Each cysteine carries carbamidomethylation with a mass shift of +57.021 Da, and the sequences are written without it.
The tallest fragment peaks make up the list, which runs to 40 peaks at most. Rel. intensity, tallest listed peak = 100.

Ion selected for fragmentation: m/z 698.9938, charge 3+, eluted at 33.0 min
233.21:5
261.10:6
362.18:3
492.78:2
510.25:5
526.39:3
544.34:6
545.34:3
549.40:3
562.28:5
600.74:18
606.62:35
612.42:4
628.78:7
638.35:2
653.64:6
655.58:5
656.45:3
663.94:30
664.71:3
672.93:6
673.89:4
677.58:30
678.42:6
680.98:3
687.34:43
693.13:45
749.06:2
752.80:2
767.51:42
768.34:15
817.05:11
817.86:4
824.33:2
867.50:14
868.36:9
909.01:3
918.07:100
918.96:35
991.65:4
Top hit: LFTTVFCELCGEGAPEHK
Confidence: low, 50%
Could also be: IFTTVFCELCGEGAPEHK - low, 50%
Precursor neutral mass: 2093.960 Da
Fragment matches for the leading candidate:
  233.21 a2
  261.10 b2
  362.18 b3
  492.78 y9^2
  510.25 y4
  544.34 b5-H2O
  545.34 b5-H2O+i
  549.40 y10^2
  562.28 b5
  638.35 y6
  693.13 precursor-H2O^3
  767.51 y13^2 or y7
  817.05 y14^2
  824.33 y8
  867.50 y15^2
  918.07 y16^2
  991.65 y17^2

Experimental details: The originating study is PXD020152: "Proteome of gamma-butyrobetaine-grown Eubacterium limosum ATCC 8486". The sample was sourced from Eubacterium limosum. Sample details: strain: ATCC 8486; genome: CP019962.1; material: cells; treatment: gamma-butyrobetaine as growth substrate; dose: 50 mM; medium: defined anaerobic low salt medium. Proteins were subjected to digestion with trypsin. Instrument = Orbitrap Fusion. Fragment tolerance: 0.5 m/z.